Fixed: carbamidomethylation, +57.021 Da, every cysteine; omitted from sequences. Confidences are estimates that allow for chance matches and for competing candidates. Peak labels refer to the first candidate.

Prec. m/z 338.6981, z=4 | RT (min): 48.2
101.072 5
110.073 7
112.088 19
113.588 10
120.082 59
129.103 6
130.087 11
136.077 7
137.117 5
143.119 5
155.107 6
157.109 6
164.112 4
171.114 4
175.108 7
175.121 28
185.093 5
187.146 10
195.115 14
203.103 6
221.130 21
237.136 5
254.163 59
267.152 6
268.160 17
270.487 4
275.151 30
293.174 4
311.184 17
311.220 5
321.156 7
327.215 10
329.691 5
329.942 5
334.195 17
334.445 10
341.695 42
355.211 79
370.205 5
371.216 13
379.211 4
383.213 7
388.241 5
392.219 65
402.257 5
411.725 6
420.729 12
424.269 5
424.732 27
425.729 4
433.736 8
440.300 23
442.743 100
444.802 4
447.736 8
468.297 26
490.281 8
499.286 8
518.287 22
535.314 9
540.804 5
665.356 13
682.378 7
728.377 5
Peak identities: 442.743 y7++, 355.211 b3, 392.219 y6++, 254.163 b2, 120.082 imm. F, 341.695 y5++, 175.121 y1, 468.297 b4, 440.300 a4, 518.287 y4-NH3, 112.088 imm. R-NH3, 334.195 parent-H2O++++, 268.160 y4++, 665.356 y5-NH3, 371.216 y3-NH3, 130.087 y3+++, 334.445 parent-H2O++++ isotope, 327.215 a3, 535.314 y4, 499.286 y8++, 433.736 y7-H2O++, 490.281 y8-H2O++, 383.213 y6-H2O++, 175.108 int(TT-CO), 682.378 y5, 203.103 int(TT), 157.109 y1-H2O, 388.241 y3, 185.093 int(TT-H2O), 237.136 b2-NH3, 540.804 y9-H2O++
Suggested sequence: RPTLTTFFGRR 0.99
Elemental formula: C61H98N20O15 | Calculated monoisotopic mass: 1350.7521 Da | Source protein: Leukosialin (SPN, P16150) | Neutral mass: 1350.763 Da

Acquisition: The sample is from Homo sapiens. Experimental condition: extract: whole proteome; method: triplex SILAC (light/medium/heavy), basic reversed-phase fractionation, Q Exactive; silac mix: light DMSO, medium lenalidomide 1 uM, heavy lenalidomide 10 uM; fraction: 24. Protein digestion was performed with trypsin. Peptides were fragmented with HCD.